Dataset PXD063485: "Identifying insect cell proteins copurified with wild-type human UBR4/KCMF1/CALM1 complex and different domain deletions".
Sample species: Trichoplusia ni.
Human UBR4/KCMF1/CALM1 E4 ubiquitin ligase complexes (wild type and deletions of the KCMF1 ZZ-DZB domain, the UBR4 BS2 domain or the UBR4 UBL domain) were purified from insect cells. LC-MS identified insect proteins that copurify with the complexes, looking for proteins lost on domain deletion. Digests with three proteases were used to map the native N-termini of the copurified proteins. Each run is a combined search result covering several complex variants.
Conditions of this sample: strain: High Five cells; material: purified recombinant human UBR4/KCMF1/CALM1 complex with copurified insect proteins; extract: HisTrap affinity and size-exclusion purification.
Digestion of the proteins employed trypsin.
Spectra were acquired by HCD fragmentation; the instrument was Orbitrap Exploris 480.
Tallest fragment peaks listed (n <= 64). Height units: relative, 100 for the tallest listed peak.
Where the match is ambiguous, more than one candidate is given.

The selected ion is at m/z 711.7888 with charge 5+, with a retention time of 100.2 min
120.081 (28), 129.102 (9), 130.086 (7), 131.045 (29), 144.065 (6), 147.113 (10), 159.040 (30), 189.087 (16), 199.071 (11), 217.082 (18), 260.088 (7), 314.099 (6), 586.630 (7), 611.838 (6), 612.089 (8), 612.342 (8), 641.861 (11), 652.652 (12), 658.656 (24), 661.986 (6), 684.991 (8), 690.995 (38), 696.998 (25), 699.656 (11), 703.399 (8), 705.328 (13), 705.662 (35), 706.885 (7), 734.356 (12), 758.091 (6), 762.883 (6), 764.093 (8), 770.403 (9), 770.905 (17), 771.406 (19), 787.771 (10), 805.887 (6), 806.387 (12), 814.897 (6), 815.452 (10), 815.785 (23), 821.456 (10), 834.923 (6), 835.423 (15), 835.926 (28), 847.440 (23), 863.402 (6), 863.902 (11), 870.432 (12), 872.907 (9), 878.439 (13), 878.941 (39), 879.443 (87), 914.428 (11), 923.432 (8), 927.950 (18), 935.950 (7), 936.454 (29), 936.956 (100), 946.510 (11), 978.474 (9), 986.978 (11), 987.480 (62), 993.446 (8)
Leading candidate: RLSDLIHGASINKPVSRSASVTATFVLEDLTEK - highly likely, 90%
PTMs: none
Chemical formula: C155H260N44O51
Calculated monoisotopic mass: 3553.9104 Da
Matched intensity: 13%
Backbone bonds with an ion: 8 of 32
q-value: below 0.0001
From protein: Structural maintenance of chromosomes protein (LOC113502179, A0A7E5WFC3)
Position in protein: 72-104
Species: Trichoplusia ni
Observed mass: 3553.908 Da
Marked peaks:
immonium F 120.08
y1-H2O 129.10
y1-NH3 130.09
y1 147.11
b13++ 703.40
y6 734.36
b22+++ 764.09
b23+++ 787.77
b24+++ 821.46
y7 847.44
y8 946.51